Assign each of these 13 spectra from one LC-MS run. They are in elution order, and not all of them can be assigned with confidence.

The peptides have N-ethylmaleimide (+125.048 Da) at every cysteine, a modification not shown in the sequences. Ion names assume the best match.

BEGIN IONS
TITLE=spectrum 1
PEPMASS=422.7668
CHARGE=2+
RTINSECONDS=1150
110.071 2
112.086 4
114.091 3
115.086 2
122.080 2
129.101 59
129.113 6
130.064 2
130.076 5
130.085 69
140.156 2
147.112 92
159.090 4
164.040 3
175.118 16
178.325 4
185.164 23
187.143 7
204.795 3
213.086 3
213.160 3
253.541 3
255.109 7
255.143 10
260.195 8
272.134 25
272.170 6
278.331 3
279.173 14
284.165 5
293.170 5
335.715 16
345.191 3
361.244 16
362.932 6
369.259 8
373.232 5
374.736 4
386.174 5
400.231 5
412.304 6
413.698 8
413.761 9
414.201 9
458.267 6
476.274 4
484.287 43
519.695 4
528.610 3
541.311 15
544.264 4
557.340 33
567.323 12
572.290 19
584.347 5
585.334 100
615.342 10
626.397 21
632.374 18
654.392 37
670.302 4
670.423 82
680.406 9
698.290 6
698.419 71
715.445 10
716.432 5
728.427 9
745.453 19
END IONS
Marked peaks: imm(R-NH3) = 112.086, y1-H2O = 129.101, imm(R) = 129.113, y1-NH3 = 130.085, y1 = 147.112, a2 = 185.164, b2 = 213.160, y2 = 260.195, int. RD = 272.134, b5-H2O++ = 284.165, b5++ = 293.170, y3 = 361.244, b3 = 369.259, y6++ = 373.232, parent-H2O++ = 413.761, y4-H2O = 458.267, y4 = 476.274, b4 = 484.287, a5 = 557.340, b5-H2O = 567.323, b5 = 585.334, y5-NH3 = 615.342, y5 = 632.374, a6 = 670.423, b6-H2O = 680.406, b6 = 698.419, y6-NH3 = 728.427, y6 = 745.453
Putative IDs:
  VIRDTIK: tentative, 45%
  VIRDTLK: tentative, 45%
The I/L forms fit the peaks equally well.

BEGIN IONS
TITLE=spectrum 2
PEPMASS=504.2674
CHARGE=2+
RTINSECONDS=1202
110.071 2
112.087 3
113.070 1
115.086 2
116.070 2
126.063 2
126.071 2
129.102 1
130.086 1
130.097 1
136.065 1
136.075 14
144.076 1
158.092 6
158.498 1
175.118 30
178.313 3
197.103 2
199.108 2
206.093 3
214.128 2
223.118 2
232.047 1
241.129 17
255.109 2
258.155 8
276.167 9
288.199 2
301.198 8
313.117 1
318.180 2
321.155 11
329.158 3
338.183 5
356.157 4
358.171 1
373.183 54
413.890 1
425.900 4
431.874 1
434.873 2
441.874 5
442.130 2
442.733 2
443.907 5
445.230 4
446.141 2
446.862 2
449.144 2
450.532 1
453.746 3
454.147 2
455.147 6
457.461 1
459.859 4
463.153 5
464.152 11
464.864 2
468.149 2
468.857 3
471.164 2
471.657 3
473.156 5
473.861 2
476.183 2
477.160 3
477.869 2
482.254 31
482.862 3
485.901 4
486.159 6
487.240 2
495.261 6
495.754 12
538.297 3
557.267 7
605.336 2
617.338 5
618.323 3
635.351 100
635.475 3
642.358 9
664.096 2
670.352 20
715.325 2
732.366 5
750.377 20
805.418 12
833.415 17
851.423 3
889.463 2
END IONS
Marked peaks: imm(R-NH3) = 112.087, imm(Y) = 136.075, y1-NH3 = 158.092, y1 = 175.118, b2-NH3 = 241.129, b2 = 258.155, y5++ = 318.180, y2-NH3 = 321.155, y2 = 338.183, b3-NH3 = 356.157, b3 = 373.183, y7-NH3++ = 445.230, y7++ = 453.746, parent-H2O++ = 495.261, parent-NH3++ = 495.754, y4 = 538.297, b5 = 557.267, y5-H2O = 617.338, y5-NH3 = 618.323, y5 = 635.351, a6 = 642.358, b6 = 670.352, y6-H2O = 732.366, y6 = 750.377, a7 = 805.418, b7 = 833.415
Putative IDs:
  TRDPSIYR: firm, 98%
PTMs: none
Theoretical neutral mass: 1006.5196 Da
Precursor error: +0.6 ppm
Bonds covered: 7 of 7

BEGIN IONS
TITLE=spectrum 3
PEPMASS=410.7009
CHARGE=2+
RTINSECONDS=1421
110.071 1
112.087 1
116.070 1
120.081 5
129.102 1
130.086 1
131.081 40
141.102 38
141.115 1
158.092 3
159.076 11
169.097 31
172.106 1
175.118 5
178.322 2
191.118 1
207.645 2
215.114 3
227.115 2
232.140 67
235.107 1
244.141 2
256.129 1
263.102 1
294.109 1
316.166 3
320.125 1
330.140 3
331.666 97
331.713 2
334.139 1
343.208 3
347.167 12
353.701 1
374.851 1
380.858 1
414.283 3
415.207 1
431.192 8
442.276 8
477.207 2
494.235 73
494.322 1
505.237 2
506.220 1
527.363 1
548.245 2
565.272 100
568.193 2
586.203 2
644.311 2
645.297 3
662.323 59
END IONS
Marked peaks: imm(R-NH3) = 112.087, imm(F) = 120.081, a2 = 131.081, int. AP-CO = 141.102, y1-NH3 = 158.092, b2 = 159.076, int. AP = 169.097, y1 = 175.118, y2-NH3 = 215.114, y2 = 232.140, int. FD-CO = 235.107, b3 = 256.129, int. FD = 263.102, int. PAF = 316.166, int. FDG = 320.125, y3-NH3 = 330.140, y6++ = 331.666, int. AFD = 334.139, y3 = 347.167, int. PAFD = 431.192, y4-NH3 = 477.207, y4 = 494.235, y5-NH3 = 548.245, y5 = 565.272, y6-H2O = 644.311, y6-NH3 = 645.297, y6 = 662.323
Putative IDs:
  SAPAFDGR: firm, 98%
PTMs: none
Theoretical neutral mass: 819.3875 Da
Precursor error: -0.3 ppm
Bonds covered: 6 of 7

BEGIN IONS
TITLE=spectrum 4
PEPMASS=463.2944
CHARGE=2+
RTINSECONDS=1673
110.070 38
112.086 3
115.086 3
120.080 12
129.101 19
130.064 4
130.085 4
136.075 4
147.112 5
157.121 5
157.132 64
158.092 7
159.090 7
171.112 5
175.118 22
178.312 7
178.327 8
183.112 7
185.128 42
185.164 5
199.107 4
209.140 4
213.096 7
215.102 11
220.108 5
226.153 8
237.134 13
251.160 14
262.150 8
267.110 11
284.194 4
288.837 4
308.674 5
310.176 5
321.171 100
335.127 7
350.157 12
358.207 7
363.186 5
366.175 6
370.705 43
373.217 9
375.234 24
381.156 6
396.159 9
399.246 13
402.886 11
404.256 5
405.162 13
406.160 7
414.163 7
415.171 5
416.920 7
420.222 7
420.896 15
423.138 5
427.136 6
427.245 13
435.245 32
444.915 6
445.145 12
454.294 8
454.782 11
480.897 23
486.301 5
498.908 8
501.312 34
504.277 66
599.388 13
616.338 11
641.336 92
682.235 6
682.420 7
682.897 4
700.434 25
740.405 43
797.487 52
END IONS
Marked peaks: imm(R-NH3) = 112.086, y1-NH3 = 158.092, y1 = 175.118, b2 = 226.153, b3-NH3 = 310.176, y3 = 373.217, y7++ = 399.246, parent-H2O++ = 454.294, parent-NH3++ = 454.782, y4 = 486.301, y5 = 599.388, y6-H2O = 682.420, y6 = 700.434, y7 = 797.487
Putative IDs:
  KPTLITPR: good, 95%
PTMs: none
Theoretical neutral mass: 924.5757 Da
Precursor error: -1.5 ppm
Bonds covered: 6 of 7

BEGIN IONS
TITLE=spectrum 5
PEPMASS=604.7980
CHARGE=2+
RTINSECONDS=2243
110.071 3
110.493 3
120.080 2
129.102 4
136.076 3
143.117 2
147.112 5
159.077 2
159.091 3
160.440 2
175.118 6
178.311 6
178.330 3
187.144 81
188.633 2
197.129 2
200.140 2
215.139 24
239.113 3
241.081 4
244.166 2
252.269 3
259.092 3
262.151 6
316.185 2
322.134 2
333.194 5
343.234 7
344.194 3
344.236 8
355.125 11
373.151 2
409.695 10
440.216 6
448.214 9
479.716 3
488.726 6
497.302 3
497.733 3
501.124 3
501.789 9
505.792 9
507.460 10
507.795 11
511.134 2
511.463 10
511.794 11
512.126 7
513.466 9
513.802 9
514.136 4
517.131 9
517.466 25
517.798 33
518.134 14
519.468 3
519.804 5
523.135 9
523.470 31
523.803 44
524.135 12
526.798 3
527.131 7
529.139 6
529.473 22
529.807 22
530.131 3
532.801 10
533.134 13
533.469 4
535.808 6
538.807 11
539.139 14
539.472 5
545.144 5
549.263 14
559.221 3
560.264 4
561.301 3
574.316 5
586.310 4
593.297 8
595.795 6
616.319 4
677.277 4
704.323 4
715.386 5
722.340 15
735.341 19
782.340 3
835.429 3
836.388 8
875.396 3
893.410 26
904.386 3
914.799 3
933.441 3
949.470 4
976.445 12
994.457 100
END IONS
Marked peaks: none made
Putative IDs: none found

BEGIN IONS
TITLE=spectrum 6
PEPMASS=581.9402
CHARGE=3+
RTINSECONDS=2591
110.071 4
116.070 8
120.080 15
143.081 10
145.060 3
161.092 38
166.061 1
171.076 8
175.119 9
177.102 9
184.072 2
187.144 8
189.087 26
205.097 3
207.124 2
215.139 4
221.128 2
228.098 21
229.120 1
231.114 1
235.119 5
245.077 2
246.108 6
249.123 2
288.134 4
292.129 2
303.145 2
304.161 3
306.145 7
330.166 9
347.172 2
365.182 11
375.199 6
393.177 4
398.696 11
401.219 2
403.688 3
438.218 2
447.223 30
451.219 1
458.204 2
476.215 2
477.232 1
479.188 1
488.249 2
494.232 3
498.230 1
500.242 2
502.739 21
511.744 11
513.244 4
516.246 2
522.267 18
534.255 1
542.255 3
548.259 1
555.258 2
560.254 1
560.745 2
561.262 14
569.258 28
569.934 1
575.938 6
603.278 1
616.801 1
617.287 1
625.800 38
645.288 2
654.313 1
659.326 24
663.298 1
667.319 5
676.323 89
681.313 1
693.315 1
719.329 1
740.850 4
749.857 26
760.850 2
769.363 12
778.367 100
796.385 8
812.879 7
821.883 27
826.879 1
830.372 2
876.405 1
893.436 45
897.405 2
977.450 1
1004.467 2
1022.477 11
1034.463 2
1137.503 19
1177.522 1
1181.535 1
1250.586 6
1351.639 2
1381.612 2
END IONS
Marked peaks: none made
Putative IDs: unknown

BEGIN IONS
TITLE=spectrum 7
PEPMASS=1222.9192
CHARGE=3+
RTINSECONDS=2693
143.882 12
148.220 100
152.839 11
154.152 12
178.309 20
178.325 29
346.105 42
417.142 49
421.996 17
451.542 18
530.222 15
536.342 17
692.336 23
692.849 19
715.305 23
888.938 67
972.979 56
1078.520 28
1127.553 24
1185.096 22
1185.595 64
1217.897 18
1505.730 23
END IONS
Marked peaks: b3 = 346.105, b4 = 417.142, b5 = 530.222, y14++ = 692.336, b7 = 715.305, y18++ = 888.938, y20++ = 972.979, y11 = 1078.520, y23-H2O++ = 1127.553, y24++ = 1185.096
Putative IDs:
  [Acetyl]-MDGALQGAQQQQPAQQPAPPAQPAHPAPASNADAHK: good, 90%
PTMs: acetylation on the N-terminus
Theoretical neutral mass: 3665.7393 Da
Precursor error: -1.0 ppm
Bonds covered: 9 of 35

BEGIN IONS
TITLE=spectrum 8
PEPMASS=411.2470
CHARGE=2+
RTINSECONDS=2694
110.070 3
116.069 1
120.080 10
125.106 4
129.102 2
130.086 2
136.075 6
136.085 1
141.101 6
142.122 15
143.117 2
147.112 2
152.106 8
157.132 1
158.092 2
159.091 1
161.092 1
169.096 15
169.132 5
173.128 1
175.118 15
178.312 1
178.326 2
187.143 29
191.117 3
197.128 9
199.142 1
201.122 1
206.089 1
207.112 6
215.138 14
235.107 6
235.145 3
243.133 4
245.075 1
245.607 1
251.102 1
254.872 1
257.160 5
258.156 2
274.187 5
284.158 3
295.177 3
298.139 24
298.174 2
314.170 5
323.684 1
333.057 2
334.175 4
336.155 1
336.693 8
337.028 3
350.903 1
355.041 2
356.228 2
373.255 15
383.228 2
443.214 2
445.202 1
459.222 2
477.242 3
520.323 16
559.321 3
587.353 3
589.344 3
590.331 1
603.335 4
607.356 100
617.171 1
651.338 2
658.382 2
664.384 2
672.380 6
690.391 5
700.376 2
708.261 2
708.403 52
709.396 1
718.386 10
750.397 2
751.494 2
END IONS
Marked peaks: imm(F) = 120.080, y1-NH3 = 158.092, y1 = 175.118, a2 = 187.143, b2-H2O = 197.128, int. VV = 199.142, int. SF-CO = 207.112, b2 = 215.138, int. SF = 235.107, y2-NH3 = 257.160, y2 = 274.187, b3-H2O = 284.158, y5-H2O++ = 295.177, int. SFV = 334.175, int. TSF = 336.155, y3-NH3 = 356.228, y3 = 373.255, y4 = 520.323, y5-H2O = 589.344, y5-NH3 = 590.331, y5 = 607.356, y6-H2O = 690.391, y6 = 708.403
Putative IDs:
  LTSFVVR: firm, 98%
PTMs: none
Theoretical neutral mass: 820.4807 Da
Precursor error: -1.5 ppm
Bonds covered: 6 of 6

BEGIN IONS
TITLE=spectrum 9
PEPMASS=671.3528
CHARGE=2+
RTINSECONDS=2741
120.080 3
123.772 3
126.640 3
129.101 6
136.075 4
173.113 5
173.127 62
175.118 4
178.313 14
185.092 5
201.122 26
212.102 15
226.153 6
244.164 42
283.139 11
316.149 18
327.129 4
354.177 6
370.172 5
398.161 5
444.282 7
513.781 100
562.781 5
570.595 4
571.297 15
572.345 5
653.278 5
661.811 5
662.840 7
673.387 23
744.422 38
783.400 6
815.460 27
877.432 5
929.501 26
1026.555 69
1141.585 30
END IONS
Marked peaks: none made
Putative IDs: no confident match

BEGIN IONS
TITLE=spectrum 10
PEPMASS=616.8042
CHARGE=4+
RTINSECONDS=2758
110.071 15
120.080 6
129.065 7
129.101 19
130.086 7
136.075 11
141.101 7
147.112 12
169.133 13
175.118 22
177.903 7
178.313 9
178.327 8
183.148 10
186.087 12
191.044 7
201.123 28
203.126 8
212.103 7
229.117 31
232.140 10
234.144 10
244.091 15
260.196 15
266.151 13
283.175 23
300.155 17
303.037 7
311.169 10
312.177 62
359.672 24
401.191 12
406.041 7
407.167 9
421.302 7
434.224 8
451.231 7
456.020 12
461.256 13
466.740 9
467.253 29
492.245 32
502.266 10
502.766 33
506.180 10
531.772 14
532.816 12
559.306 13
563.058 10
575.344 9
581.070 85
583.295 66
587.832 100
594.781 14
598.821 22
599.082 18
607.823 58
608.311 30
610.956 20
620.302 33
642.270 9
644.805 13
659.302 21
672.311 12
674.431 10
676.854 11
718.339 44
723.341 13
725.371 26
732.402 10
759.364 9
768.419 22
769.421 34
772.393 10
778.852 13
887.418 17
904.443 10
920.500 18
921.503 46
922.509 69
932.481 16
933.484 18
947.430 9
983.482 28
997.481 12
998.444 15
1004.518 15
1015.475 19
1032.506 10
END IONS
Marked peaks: none made
Putative IDs: no confident match

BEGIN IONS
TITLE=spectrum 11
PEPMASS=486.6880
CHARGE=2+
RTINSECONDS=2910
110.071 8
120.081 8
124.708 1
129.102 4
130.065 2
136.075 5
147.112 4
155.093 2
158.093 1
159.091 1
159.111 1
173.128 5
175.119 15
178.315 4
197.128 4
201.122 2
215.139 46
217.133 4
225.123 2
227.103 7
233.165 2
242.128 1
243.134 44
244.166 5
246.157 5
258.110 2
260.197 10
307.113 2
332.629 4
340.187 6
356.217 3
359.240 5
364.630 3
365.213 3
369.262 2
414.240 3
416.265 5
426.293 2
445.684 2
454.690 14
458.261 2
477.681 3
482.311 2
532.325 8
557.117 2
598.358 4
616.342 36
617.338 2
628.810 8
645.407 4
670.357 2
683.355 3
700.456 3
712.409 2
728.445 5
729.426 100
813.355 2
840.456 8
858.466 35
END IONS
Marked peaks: none made
Putative IDs: no reliable match

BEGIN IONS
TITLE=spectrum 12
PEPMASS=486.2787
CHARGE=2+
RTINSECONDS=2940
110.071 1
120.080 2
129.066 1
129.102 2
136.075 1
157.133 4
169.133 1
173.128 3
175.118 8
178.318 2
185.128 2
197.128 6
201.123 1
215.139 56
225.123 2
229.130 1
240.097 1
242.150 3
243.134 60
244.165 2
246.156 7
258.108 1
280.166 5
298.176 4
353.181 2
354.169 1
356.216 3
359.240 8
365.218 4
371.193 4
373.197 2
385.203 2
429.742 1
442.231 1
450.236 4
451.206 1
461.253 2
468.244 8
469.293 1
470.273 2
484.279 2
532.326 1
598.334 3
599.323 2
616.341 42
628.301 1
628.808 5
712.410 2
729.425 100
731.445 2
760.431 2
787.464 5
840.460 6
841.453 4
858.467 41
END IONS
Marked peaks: int. LA-CO = 157.133, y1 = 175.118, int. LA = 185.128, a2 = 215.139, b2-H2O = 225.123, y2-NH3 = 229.130, int. EQ-H2O = 240.097, int. QL = 242.150, b2 = 243.134, y2 = 246.156, int. EQ = 258.108, int. IEQ-H2O = 353.181, b3 = 356.216, y3 = 359.240, y6++ = 365.218, int. IEQ = 371.193, y7++ = 429.742, int. EQLA = 442.231, y4-NH3 = 470.273, int. IEQL = 484.279, y5-H2O = 598.334, y5 = 616.341, y6 = 729.425, y7-H2O = 840.460, y7 = 858.467
Putative IDs:
  IEIEQLAR: good, 85%
PTMs: none
Theoretical neutral mass: 970.5447 Da
Precursor error: -2.0 ppm
Bonds covered: 6 of 7

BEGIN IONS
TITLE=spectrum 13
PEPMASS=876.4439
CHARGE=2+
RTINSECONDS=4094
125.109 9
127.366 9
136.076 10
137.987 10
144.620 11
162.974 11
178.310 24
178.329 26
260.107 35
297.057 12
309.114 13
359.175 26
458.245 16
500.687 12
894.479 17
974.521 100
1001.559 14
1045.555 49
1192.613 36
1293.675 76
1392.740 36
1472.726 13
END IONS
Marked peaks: none made
Putative IDs: unidentified

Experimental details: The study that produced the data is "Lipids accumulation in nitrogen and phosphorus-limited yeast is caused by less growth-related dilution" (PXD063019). The study's record names Yarrowia lipolytica and Rhodotorula toruloides. The sample was digested using trypsin. Fragmentation | HCD.